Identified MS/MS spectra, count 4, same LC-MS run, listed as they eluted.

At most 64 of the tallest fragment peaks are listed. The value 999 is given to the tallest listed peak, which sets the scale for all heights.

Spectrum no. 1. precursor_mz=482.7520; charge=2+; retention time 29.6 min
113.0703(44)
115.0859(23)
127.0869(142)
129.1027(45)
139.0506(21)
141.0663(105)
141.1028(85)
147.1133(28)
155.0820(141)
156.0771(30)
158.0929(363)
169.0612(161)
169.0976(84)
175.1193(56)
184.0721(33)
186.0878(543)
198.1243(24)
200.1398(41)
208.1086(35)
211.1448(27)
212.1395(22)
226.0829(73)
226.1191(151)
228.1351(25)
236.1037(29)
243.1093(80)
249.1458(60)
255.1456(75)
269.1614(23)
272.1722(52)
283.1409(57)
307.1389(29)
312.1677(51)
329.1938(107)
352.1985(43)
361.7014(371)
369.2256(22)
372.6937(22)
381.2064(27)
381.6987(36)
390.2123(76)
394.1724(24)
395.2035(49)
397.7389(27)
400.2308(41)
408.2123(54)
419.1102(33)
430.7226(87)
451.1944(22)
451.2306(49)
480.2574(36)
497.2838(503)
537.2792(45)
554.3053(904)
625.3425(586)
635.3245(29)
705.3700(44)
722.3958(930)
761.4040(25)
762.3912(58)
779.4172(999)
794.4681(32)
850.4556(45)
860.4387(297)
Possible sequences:
1. (carb)-AAGPAGPAGPR, probability 99%
Molecular formula: C40H65N15O13; Taxon: Homo sapiens
Peak identities: 127.0869 [internal GP-CO]; 141.1028 [internal PA-CO]; 155.0820 [internal GP]; 158.0929 [a2+]; 169.0976 [internal PA]; 175.1193 [y1+]; 186.0878 [b2+]; 226.1191 [internal AGP]; 243.1093 [b3+]; 249.1458 [y5++]; 255.1456 [y2-NH3+]; 272.1722 [y2+]; 283.1409 [internal GPAG]; 312.1677 [y3-NH3+]; 329.1938 [y3+]; 361.7014 [y8++]; 381.6987 [y9-NH3++]; 390.2123 [y9++]; 400.2308 [y4+]; 451.2306 [internal PAGPAG]; 480.2574 [y5-NH3+]; 497.2838 [y5+]; 537.2792 [y6-NH3+]; 554.3053 [y6+]; 625.3425 [y7+]; 705.3700 [y8-NH3+]; 722.3958 [y8+]; 762.3912 [y9-NH3+]; 779.4172 [y9+]; 850.4556 [y10+]

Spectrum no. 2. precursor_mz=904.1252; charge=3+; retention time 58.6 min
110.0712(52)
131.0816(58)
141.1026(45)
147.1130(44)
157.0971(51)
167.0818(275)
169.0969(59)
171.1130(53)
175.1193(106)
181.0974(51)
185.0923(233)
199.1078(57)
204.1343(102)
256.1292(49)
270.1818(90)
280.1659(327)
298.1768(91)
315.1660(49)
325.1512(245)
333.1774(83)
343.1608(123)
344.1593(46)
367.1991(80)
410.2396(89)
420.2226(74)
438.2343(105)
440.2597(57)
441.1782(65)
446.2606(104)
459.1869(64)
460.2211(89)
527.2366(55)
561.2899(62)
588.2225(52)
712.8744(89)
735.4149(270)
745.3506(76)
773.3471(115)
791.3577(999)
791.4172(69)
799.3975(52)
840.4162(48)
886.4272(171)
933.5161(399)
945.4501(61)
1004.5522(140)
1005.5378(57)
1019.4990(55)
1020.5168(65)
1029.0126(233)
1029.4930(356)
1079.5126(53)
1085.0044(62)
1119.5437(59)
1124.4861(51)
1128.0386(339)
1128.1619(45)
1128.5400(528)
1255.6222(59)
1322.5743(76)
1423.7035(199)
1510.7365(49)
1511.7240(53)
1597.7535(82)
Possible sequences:
1. SAPSIPTPAYQSSPAGGHAPTPPTPAPR, probability 90%
Molecular formula: C120H184N34O38; Taxon: Homo sapiens
Peak identities: 110.0712 [imm(H)]; 131.0816 [a2+]; 175.1193 [y1+]; 256.1292 [b3+]; 280.1659 [internal PSI-H2O]; 298.1768 [internal PSI]; 315.1660 [a4+]; 325.1512 [b4-H2O+]; 343.1608 [b4+]; 367.1991 [internal PTPA]; 438.2343 [b5-H2O+]; 440.2597 [y4+]; 460.2211 [internal PAYQ]; 735.4149 [y7+]; 933.5161 [y9+]; 1004.5522 [y10+]; 1029.0126 [y21++]; 1119.5437 [y23-NH3++]

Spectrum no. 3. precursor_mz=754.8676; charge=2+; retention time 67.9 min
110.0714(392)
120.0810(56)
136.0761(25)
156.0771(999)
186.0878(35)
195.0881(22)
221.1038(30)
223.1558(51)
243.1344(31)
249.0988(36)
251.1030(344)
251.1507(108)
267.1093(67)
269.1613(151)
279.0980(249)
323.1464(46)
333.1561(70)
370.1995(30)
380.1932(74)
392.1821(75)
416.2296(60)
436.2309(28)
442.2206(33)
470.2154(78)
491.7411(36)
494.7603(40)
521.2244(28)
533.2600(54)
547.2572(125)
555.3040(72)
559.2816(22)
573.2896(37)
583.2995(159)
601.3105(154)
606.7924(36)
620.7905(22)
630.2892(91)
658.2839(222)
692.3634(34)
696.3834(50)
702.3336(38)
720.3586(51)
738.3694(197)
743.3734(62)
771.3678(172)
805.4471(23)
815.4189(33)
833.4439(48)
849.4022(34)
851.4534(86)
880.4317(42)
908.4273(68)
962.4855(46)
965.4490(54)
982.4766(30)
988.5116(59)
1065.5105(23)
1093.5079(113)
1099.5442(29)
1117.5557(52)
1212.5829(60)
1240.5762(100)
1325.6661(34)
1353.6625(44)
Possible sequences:
1. DYIEHLHGQFLH, probability 99%
Molecular formula: C70H97N19O19; Taxon: Homo sapiens
Peak identities: 110.0714 [imm(H)]; 120.0810 [imm(F)]; 136.0761 [imm(Y)]; 156.0771 [y1+]; 186.0878 [internal GQ]; 195.0881 [internal HG]; 243.1344 [internal IE]; 249.0988 [internal EH-H2O]; 251.1030 [a2+]; 251.1507 [y2-H2O+]; 267.1093 [internal EH]; 269.1613 [y2+]; 279.0980 [b2+]; 323.1464 [internal HGQ]; 333.1561 [internal GQF]; 380.1932 [internal IEH]; 392.1821 [b3+]; 416.2296 [y3+]; 436.2309 [internal LHGQ]; 470.2154 [internal HGQF]; 494.7603 [y8++]; 521.2244 [b4+]; 547.2572 [b9++]; 559.2816 [y9++]; 601.3105 [y5+]; 620.7905 [b10++]; 630.2892 [a5+]; 658.2839 [b5+]; 738.3694 [y6+]; 743.3734 [a6+]; 771.3678 [b6+]; 851.4534 [y7+]; 880.4317 [a7+]; 908.4273 [b7+]; 965.4490 [b8+]; 988.5116 [y8+]; 1065.5105 [a9+]; 1093.5079 [b9+]; 1099.5442 [y9-H2O+]; 1117.5557 [y9+]; 1212.5829 [a10+]; 1240.5762 [b10+]; 1325.6661 [a11+]; 1353.6625 [b11+]

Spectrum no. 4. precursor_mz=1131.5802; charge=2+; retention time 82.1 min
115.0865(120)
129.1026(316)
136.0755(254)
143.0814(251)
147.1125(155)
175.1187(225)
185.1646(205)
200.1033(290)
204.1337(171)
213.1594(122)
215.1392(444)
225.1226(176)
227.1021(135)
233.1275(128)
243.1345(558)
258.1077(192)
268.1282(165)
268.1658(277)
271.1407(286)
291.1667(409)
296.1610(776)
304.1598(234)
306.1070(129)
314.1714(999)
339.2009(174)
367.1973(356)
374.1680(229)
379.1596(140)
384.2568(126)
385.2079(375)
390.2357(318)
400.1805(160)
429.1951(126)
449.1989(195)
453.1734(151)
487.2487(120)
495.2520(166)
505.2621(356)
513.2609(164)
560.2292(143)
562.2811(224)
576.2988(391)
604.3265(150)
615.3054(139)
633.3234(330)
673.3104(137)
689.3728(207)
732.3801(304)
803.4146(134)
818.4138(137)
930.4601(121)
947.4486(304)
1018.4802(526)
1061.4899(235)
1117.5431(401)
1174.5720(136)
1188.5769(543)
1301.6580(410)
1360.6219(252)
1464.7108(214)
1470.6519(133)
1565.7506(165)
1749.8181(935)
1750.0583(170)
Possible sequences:
1. ELAAQPSTYLAVAEELADVSGK, probability 99%
Molecular formula: C99H160N24O36; Taxon: Homo sapiens
Peak identities: 129.1026 [y1-H2O+]; 136.0755 [imm(Y)]; 147.1125 [y1+]; 204.1337 [y2+]; 215.1392 [a2+]; 225.1226 [b2-H2O+]; 243.1345 [b2+]; 271.1407 [internal AAQ]; 291.1667 [y3+]; 296.1610 [b3-H2O+]; 314.1714 [b3+]; 367.1973 [b4-H2O+]; 385.2079 [b4+]; 390.2357 [y4+]; 429.1951 [internal VAEE]; 487.2487 [y5-H2O+]; 495.2520 [b5-H2O+]; 505.2621 [y5+]; 513.2609 [b5+]; 576.2988 [y6+]; 633.3234 [internal PSTYLA]; 689.3728 [y7+]; 818.4138 [y8+]; 930.4601 [y18-H2O++]

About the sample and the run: Organism: Homo sapiens. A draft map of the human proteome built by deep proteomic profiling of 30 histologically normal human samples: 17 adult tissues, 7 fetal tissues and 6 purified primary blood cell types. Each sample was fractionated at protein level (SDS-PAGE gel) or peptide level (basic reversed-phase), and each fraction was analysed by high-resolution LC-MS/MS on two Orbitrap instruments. MS2 fragmentation method: HCD.